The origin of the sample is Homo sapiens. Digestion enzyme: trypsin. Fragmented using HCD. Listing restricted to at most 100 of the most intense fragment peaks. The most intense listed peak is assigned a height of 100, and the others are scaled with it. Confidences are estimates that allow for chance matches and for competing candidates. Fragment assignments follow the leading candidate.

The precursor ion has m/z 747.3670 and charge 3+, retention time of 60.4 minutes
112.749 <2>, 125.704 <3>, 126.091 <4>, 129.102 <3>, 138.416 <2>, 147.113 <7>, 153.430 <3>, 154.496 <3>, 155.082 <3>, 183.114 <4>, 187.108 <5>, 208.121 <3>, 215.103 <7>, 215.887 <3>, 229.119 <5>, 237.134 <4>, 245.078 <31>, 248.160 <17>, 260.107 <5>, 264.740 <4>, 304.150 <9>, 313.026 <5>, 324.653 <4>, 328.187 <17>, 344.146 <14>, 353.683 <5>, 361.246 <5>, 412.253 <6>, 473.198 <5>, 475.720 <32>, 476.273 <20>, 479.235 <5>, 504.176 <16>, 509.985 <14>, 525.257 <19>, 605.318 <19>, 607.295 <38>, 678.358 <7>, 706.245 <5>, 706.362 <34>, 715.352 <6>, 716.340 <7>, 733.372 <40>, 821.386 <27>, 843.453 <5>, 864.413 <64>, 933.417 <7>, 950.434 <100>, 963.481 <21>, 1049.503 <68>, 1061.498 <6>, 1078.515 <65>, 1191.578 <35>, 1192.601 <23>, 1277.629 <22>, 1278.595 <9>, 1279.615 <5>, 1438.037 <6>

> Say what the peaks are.
ion	m/z
y1	147.113
y2	248.160
y3	361.246
y4	476.273
y5	605.318
y6	733.372
y7	864.413
y8	963.481
y9	1078.515
y10	1191.578
b2	237.134
b4	479.235
b5	607.295
b5++	304.150
b6	706.362
b6++	353.683
b7	821.386
b8	950.434
b8++	475.720
b9	1049.503
b9++	525.257
b11	1277.629
y1-H2O	129.102
y6-H2O	715.352
y6-NH3	716.340
y9-NH3	1061.498
b8-NH3	933.417
internal VD-CO	187.108
internal VD	215.103
internal EV	229.119
internal DE	245.078
internal MQ	260.107
internal VID	328.187
internal VDE	344.146
internal MQEN(+0.98)	504.176

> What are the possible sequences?
HVQNQVDEVIDVMQEN(+0.98)ITK
Match probability: 0.99

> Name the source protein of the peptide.
Vesicle-associated membrane protein 4 (VAMP4, O75379), residues 55 to 73.

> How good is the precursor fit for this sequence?
Compared with the calculated m/z (747.3670), the error amounts to 0.0 ppm.